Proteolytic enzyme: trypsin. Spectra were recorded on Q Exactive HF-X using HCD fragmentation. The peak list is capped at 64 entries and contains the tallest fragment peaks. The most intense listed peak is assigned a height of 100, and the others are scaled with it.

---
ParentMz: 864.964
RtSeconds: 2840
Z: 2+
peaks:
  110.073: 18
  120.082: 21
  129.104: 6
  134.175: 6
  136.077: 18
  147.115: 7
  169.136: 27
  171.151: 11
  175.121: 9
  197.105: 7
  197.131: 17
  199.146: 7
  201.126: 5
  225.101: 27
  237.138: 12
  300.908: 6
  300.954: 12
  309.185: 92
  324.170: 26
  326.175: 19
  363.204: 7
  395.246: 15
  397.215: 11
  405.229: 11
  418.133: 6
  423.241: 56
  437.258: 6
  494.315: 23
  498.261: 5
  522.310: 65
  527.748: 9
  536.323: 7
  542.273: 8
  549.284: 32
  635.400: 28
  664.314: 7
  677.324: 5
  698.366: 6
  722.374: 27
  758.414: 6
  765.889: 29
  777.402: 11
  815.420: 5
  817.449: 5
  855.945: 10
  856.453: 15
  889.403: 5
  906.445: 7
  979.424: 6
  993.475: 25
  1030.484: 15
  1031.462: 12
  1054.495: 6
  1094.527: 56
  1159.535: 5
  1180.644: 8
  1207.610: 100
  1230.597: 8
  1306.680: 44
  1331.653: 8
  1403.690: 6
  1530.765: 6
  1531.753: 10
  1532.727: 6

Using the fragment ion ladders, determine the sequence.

For precursor m/z 864.964 and charge 2+: neutral mass 1727.913 Da.

The y-ion series, read from the C-terminus, with a start of 19.018 (water plus a proton):
y1 175.121: +156.103 = R
y3 363.204: +188.083 = tentatively S + T, order unknown
y4 549.284: +186.080 = W
y5 664.314: +115.030 = D
y6 777.402: +113.088 = L/I
y7 906.445: +129.043 = E
y8 993.475: +87.030 = S
y9 1094.527: +101.052 = T
y10 1207.610: +113.083 = L/I
y11 1306.680: +99.070 = V
y13 1530.765: +224.085 = tentatively H + S, order unknown
Step from the final y ion to the whole peptide (MH+): 198.16 = possibly V + V

From the N-terminus, the b series, with one proton (1.007) as its origin:
b2 199.146: +198.139 = possibly V + V
b4 423.241: +224.095 = tentatively H + S, order unknown
b5 522.310: +99.069 = V
b6 635.400: +113.090 = L/I
b(n) 1180.644: +545.244 = a stretch that the mass alone does not identify

Reading, N- to C-terminus: [198.139 Da][224.095 Da]VLTSELDW[188.083 Da]R (unresolved stretches are given as masses). I and L are not distinguished.

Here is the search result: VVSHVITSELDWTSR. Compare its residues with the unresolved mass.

The gap of 198.139 is VV, calculated 198.137.
The gap of 224.095 is SH, calculated 224.091.
The gap of 188.083 is TS, calculated 188.080.
Peptide mass: 1727.884 Da (calculated).

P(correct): 99%
What each peak is:
175.121	y1
363.204	y3
549.284	y4
664.314	y5
777.402	y6
906.445	y7
993.475	y8
1094.527	y9
1207.610	y10
1306.680	y11
722.374	y12++
1530.765	y13
765.889	y13++
815.420	y14++
199.146	b2
423.241	b4
522.310	b5
635.400	b6
1180.644	b11
405.229	b4-H2O
171.151	a2
395.246	a4
494.315	a5
855.945	prec-H2O++
856.453	prec-NH3++
197.105	int(SH-CO)
225.101	int(SH)
237.138	int(HV)
324.170	int(VSH)
437.258	int(SHVI)
110.073	imm. H